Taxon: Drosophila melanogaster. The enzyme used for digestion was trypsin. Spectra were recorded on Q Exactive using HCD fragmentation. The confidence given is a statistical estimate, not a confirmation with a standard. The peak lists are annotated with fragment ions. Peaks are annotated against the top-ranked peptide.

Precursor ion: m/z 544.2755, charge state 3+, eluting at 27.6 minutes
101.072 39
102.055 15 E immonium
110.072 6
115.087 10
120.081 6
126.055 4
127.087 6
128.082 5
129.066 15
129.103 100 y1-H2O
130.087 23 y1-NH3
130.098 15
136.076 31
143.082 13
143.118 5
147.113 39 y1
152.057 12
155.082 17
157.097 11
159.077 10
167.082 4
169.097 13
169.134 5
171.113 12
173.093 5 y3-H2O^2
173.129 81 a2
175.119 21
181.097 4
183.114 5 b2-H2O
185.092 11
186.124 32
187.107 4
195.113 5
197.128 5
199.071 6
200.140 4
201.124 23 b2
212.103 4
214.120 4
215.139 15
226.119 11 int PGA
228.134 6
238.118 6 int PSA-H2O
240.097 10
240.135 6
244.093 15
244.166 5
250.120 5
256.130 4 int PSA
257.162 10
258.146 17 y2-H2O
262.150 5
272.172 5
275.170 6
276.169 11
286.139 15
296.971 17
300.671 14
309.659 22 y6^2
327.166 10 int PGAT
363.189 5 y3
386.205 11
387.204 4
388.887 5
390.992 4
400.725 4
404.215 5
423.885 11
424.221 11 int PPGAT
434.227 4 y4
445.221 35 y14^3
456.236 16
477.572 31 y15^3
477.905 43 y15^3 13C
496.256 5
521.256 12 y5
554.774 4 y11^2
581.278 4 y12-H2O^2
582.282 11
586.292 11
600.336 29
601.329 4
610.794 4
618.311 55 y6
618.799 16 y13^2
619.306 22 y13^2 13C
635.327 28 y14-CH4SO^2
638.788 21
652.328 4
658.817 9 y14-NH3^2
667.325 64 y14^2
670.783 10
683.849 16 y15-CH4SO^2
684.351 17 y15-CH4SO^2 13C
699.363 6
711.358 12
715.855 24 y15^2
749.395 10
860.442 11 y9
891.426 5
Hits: {"SLPPGATM[Oxidation]GGKPSASEK": 0.99}
Modifications: oxidation on M8
Formula: C68H115N19O25S
Calculated monoisotopic mass: 1629.8032 Da
Error: +0.9 ppm
Explained intensity: 53%
Bonds covered: 10 of 16
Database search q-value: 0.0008
Protein match: Proteasomal ubiquitin receptor ADRM1 homolog (Rpn13, Q7K2G1)
Precursor neutral mass: 1629.805 Da
Order not shown by the fragments: S1-L2, G5-A6, T7-M8, G9-K11, S15-E16